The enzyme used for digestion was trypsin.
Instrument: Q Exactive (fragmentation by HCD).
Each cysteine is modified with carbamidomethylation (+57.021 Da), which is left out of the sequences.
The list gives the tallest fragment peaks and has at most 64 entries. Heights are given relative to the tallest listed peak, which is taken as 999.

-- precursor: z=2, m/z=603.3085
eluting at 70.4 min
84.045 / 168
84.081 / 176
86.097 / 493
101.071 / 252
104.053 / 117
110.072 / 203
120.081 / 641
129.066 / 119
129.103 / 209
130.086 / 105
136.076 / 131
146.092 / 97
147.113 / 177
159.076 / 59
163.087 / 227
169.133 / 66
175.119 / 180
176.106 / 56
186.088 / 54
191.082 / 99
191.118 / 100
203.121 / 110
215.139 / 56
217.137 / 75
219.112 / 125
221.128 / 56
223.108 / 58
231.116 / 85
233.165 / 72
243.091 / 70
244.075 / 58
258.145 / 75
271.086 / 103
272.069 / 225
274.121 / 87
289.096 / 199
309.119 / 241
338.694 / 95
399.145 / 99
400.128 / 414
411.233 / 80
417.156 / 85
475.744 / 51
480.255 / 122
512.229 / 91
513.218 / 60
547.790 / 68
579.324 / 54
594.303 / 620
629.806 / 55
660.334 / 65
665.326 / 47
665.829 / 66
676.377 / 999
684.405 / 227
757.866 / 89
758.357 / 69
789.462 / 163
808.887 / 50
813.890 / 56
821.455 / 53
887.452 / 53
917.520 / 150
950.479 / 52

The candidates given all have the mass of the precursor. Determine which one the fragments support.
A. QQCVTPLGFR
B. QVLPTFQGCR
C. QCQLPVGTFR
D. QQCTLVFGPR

C fits best. Counting the matched b and y ions gives 3 for A, 1 for B, 9 for C and 3 for D.

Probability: 99%
Fragment ions: 175.119 y1 | 480.255 y4 | 579.324 y5 | 676.377 y6 | 338.694 y6 2+ | 789.462 y7 | 917.520 y8 | 289.096 b2 | 417.156 b3 | 271.086 b2-H2O | 272.069 b2-NH3 | 399.145 b3-H2O | 400.128 b3-NH3 | 512.229 b4-H2O | 513.218 b4-NH3 | 101.071 a1 | 594.303 precursor-H2O 2+ | 159.076 GT internal | 258.145 VGT internal | 84.045 immonium Q-NH3 | 86.097 immonium L/I | 120.081 immonium F